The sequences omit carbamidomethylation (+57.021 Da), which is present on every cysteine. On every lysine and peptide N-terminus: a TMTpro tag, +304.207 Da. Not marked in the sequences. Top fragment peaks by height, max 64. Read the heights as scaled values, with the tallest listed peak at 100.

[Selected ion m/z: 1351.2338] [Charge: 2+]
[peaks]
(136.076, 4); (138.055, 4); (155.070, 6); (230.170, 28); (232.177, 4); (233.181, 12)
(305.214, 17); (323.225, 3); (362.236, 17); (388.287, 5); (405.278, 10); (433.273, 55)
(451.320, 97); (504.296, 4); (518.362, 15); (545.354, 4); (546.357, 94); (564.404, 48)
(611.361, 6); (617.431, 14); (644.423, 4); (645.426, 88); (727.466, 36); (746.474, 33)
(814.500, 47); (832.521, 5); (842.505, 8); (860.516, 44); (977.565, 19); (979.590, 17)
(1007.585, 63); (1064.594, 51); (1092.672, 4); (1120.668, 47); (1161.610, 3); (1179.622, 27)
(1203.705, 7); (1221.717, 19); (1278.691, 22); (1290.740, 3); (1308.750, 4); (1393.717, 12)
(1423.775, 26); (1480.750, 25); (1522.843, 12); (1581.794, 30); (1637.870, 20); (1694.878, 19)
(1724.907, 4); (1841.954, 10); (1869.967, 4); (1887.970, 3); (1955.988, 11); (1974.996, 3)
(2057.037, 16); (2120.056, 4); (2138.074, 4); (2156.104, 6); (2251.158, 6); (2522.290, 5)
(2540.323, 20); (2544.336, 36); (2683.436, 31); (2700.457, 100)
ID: GALVTNFLTSDVDSYSYLK
Confidence: secure
Mods: only the fixed ones
Monoisotopic mass: 2700.4507 Da
Mass error: +0.9 ppm
Share of listed intensity explained: 81%
Organism: Python bivittatus
Peak assignments:
451.32: y1
564.40: y2
727.47: y3
814.50: y4
977.57: y5
1064.59: y6
1179.62: y7
1278.69: y8
1393.72: y9
1480.75: y10
1581.79: y11
1694.88: y12
1841.95: y13
1955.99: y14
2057.04: y15
2156.10: y16
362.24: b1
433.27: b2
546.36: b3
645.43: b4
746.47: b5
860.52: b6
1007.59: b7
1120.67: b8
1221.72: b9
1308.75: b10
1423.78: b11
1522.84: b12
1637.87: b13
1724.91: b14
1887.97: b15
1975.00: b16
2138.07: b17
2251.16: b18
1161.61: y7-H2O
842.51: b6-H2O
1203.71: b9-H2O
1290.74: b10-H2O
1869.97: b15-H2O
2120.06: b17-H2O
405.28: a2
518.36: a3
617.43: a4
832.52: a6
979.59: a7
1092.67: a8
136.08: immonium Y
305.21: cleaved tag

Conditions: Species of origin: Python bivittatus. The sample: material: heart ventricle tissue; mixed: pooled feeding timepoints (TMT multiplex). Protein cleavage by trypsin. Mass spectrometer used: Q Exactive HF-X. The peak lists were processed by MaxQuant, which moves fragments of known charge to their 1+ m/z.